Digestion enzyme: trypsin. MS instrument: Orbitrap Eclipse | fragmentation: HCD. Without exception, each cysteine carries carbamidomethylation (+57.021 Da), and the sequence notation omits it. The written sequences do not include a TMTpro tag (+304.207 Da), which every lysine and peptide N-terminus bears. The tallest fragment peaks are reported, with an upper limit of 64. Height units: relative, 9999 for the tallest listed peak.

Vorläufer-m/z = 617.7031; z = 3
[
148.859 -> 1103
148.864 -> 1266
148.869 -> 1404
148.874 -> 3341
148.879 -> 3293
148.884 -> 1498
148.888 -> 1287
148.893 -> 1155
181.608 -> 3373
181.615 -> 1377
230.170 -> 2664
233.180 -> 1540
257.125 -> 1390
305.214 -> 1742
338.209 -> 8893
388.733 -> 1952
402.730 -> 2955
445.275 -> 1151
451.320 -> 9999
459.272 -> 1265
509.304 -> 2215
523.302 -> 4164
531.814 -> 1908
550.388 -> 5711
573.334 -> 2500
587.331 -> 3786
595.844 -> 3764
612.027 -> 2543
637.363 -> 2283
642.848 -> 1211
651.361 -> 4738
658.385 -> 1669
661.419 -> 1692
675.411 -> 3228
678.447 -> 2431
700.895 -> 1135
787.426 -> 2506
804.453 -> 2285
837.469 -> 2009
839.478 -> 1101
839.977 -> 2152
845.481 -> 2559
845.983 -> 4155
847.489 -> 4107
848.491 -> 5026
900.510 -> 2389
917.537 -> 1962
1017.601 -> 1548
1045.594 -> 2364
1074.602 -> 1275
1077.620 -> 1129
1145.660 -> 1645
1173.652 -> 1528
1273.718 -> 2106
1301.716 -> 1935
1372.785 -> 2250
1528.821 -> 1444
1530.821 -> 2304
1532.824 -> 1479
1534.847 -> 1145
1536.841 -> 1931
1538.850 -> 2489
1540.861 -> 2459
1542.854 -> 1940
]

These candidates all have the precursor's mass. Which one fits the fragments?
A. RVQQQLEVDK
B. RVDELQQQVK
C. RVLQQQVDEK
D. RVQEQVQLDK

The answer is RVDELQQQVK, option B.

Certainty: near certain
Fragment annotation: [(257.125, "int QQ"), (305.214, "intact tag"), (338.209, "b3 2+"), (402.730, "b4 2+"), (451.320, "y1"), (459.272, "b5 2+"), (523.302, "b6 2+"), (550.388, "y2"), (587.331, "b7 2+"), (612.027, "precursor-NH3 3+"), (637.363, "y8-H2O 2+"), (642.848, "b8-NH3 2+"), (651.361, "b8 2+"), (658.385, "b3-NH3"), (661.419, "y3-NH3"), (675.411, "b3"), (678.447, "y3"), (700.895, "b9 2+"), (787.426, "b4-NH3"), (804.453, "b4"), (900.510, "b5-NH3"), (917.537, "b5"), (1017.601, "a6"), (1045.594, "b6"), (1145.660, "a7"), (1173.652, "b7"), (1273.718, "y8-H2O"), (1301.716, "b8"), (1372.785, "y9-H2O")]